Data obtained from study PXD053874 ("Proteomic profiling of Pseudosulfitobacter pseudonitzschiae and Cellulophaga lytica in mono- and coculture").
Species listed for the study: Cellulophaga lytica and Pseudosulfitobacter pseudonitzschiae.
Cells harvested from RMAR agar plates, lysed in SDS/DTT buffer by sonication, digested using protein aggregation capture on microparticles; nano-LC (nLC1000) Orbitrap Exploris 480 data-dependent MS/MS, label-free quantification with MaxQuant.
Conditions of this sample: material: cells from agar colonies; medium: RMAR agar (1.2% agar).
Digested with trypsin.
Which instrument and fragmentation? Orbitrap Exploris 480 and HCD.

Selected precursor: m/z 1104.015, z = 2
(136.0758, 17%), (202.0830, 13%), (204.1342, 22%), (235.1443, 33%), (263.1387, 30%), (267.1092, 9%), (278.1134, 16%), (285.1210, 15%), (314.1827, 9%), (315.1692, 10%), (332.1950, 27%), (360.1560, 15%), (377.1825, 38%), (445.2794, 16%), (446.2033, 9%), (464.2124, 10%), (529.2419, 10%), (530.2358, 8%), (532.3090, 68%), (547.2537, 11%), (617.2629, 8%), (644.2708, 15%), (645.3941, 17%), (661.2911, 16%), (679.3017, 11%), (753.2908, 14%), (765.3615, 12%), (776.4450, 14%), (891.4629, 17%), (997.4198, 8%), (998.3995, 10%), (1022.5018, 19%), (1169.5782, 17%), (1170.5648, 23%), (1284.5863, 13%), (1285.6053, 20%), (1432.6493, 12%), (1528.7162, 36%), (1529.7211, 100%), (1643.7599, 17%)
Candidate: VYNSTNPFDFMDMISLQGK
Probability: 99%
Modified residues: none | Formula: C98H147N23O31S2 | Theoretical neutral mass: 2206.0075 Da | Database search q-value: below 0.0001 | Protein: ribonucleoside-diphosphate reductase (Celly_1671, F0RAT9) | Protein positions: 276-294 | Organism: Cellulophaga lytica | Precursor neutral mass: 2206.015 Da | Residues the ladder does not order: V1-Y2, T5-N6, P7-F8, G18-K19
Fragment matches: immonium Y 136.0758, internal NS 202.0830, y(2) 204.1342, a(2) 235.1443, b(2) 263.1387, internal YN 278.1134, y(3)-H2O 314.1827, y(3)-NH3 315.1692, y(3) 332.1950, b(3)-NH3 360.1560, b(3) 377.1825, y(4) 445.2794, b(4)-H2O 446.2033, b(4) 464.2124, y(5) 532.3090, b(5)-H2O 547.2537, y(6) 645.3941, b(6)-H2O 661.2911, b(6) 679.3017, internal PFDFMD 753.2908, y(7) 776.4450, y(8) 891.4629, y(9) 1022.5018, y(10) 1169.5782, y(11) 1284.5863, y(13) 1528.7162